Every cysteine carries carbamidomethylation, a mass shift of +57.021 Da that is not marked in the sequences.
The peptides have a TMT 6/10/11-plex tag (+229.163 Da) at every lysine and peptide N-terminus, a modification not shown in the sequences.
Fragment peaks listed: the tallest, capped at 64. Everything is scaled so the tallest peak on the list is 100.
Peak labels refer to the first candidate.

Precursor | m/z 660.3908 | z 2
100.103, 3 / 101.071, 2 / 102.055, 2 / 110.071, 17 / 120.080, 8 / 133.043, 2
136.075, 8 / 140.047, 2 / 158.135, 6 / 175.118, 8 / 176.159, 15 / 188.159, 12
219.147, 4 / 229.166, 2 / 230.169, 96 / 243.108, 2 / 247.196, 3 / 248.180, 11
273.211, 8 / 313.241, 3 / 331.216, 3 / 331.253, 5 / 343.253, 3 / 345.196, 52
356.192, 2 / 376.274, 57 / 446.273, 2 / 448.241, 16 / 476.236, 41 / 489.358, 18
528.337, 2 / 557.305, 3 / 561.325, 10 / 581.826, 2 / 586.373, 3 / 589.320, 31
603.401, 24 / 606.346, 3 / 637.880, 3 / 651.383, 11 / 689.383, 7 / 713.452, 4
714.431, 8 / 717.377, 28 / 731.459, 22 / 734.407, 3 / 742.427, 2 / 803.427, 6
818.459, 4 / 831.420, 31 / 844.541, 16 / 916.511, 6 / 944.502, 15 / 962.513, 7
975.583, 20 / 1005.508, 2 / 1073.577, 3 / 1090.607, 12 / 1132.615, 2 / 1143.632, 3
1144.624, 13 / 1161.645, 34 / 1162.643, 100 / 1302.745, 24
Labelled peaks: 101.071 Imm-Q; 230.169 whole tag; 243.108 QN internal; 345.196 b1; 356.192 LQN internal; 376.274 y1; 448.241 a2; 476.236 b2; 489.358 y2; 561.325 a3; 586.373 y3-NH3; 589.320 b3; 603.401 y3; 651.383 p-H2O++; 689.383 a4; 713.452 y4-H2O; 714.431 y4-NH3; 717.377 b4; 731.459 y4; 803.427 a5; 831.420 b5; 844.541 y5; 916.511 a6; 944.502 b6; 975.583 y6
Suggested sequence: DMLQNLK
Probability: 99%
Molecular formula: C52[13C]8H104N12[15N]2O16S | Calculated mass: 1318.7685 Da | Error: -1.1 ppm | Cleavages seen: 6 of 6 | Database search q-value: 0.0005 | From protein: Cyclosome subunit 8 (NEMVEDRAFT_v1g204335, A7RZ67) | Protein's organism: Nematostella vectensis | Observed mass: 1318.767 Da | Residues whose order the peaks leave open: none

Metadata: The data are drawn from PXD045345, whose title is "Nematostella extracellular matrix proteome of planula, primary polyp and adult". Derived from Nematostella vectensis. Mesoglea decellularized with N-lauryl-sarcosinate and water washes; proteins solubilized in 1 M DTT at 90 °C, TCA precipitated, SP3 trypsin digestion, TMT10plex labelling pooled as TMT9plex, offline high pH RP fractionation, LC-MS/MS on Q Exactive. Conditions of this sample: material: decellularized mesoglea (extracellular matrix). The peptides result from digestion with trypsin. MS/MS acquired on Q Exactive.